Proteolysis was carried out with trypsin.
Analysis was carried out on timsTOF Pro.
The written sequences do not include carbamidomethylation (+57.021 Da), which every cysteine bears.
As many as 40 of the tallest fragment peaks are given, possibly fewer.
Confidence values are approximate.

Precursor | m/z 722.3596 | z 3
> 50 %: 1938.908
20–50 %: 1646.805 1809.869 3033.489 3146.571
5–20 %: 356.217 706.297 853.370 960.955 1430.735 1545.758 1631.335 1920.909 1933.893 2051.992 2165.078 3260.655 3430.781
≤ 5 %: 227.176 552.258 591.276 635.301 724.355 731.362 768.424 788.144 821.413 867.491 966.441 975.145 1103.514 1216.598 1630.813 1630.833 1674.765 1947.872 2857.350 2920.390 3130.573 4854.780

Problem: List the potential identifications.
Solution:
- LIEYTDTILHIFDTNGDGK (90%)

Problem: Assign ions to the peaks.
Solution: 227.176 b2; 356.217 b3; 552.258 y10++; 591.276 y6; 706.297 y7; 853.370 y8; 960.955 y17-H2O++; 1103.514 y10; 1216.598 y11; 1430.735 y13; 1545.758 y14; 1646.805 y15; 1809.869 y16; 1920.909 y17-H2O; 1938.908 y17; 2051.992 y18; 2165.078 parent

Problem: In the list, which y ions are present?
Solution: y6, y7, y8, y10, y11, y13, y14, y15, y16, y17 and y18.

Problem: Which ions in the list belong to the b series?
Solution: b2 and b3.

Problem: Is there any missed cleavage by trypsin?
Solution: None.

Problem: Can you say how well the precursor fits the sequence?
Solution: The m/z should be 722.3635 in theory, so the error is -5.5 ppm.